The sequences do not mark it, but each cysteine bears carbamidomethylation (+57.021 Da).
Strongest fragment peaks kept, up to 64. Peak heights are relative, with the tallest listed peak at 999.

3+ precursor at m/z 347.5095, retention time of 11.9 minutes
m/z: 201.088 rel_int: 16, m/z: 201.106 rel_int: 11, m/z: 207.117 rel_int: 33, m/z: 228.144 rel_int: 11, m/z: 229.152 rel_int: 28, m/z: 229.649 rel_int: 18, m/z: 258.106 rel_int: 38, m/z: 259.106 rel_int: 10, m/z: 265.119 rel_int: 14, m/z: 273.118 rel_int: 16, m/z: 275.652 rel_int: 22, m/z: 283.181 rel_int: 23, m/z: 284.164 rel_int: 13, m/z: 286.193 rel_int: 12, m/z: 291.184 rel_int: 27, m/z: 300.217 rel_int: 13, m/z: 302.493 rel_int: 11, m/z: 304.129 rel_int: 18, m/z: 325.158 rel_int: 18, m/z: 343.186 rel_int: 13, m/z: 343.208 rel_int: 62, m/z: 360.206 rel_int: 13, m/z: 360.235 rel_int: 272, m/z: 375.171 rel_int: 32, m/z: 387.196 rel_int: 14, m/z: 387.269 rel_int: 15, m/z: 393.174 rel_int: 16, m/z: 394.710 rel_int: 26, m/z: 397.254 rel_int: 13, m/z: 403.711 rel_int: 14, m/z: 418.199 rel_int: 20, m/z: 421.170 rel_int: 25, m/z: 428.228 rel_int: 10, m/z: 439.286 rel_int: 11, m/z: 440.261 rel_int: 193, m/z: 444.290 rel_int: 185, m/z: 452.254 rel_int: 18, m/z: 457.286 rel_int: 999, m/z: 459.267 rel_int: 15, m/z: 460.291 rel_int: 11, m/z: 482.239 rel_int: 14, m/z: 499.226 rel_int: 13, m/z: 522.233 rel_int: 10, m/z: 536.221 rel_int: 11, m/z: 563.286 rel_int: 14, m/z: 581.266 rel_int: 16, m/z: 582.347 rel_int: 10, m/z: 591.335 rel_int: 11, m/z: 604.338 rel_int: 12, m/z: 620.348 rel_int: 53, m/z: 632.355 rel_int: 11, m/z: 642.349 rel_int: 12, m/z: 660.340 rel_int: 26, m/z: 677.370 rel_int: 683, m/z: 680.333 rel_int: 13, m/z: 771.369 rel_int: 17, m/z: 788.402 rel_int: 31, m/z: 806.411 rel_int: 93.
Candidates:
1) YAEGYPGKR	high
Elemental formula: C47H69N13O14
Ions assigned: 201.088 AE internal, 258.106 AEG internal, 343.208 y3-NH3+, 360.235 y3+, 393.174 a4+, 394.710 y7-H2O++, 403.711 y7++, 421.170 b4+, 440.261 y4-NH3+, 457.286 y4+, 620.348 y5+, 660.340 y6-NH3+, 677.370 y6+, 788.402 y7-H2O+, 806.411 y7+

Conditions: Sample origin: Flavobacterium sp. F52. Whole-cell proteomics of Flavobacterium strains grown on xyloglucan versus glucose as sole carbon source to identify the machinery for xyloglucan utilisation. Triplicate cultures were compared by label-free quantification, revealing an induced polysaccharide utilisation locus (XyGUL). Sample conditions: strain: DSM2064 (UW101); material: whole cells; medium: minimal A medium with xyloglucan. Cleavage enzyme: trypsin. For these measurements the instrument was Orbitrap Fusion.